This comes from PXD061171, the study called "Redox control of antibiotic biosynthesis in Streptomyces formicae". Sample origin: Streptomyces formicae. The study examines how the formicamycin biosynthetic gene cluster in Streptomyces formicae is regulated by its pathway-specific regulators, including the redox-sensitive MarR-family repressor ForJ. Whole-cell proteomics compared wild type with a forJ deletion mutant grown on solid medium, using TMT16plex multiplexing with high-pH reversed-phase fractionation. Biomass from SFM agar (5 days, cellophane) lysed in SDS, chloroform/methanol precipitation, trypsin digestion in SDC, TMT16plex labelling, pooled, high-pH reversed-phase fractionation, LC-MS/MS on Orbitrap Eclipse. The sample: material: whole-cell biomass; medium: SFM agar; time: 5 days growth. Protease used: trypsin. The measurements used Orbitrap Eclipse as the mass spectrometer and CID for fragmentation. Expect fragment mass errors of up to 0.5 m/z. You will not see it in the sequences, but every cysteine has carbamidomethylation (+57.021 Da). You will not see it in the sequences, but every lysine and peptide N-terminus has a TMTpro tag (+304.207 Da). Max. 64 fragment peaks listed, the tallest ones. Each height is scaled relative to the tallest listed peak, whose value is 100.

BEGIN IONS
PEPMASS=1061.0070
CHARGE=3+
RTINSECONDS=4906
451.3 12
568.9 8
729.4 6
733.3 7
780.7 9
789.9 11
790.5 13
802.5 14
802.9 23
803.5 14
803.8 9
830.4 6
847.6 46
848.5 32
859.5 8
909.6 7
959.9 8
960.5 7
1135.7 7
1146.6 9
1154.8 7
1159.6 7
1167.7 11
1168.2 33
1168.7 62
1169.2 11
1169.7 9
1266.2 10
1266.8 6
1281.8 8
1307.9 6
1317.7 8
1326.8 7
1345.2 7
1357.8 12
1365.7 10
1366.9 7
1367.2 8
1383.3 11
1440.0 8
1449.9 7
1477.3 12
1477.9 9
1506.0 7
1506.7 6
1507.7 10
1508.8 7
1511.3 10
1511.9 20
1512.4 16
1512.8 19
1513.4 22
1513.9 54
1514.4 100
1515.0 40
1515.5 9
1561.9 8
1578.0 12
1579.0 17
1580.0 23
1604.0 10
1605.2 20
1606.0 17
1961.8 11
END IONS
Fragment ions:
451.3,y1 +K
847.6,y5
1604.0,y9
802.9,y9²⁺
909.6,y11²⁺ +TL
1135.7,b5
1578.0,b9
789.9,b9²⁺
1168.2,b13²⁺
1266.2,b15²⁺ +PV
1365.7,b17²⁺ +TV
830.4,y5-NH3
780.7,b9-H2O²⁺
848.5,y5+i
Likeliest peptide: LLGKDEVTLPLNKPVTVK
Confidence: 90%
Chemical formula: C122[13C]28H258N26[15N]8O38
Calculated mass: 3180.0003 Da
Intensity explained: 24%
Backbone bonds with an ion: 6 of 17
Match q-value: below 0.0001
Precursor neutral mass: 3179.999 Da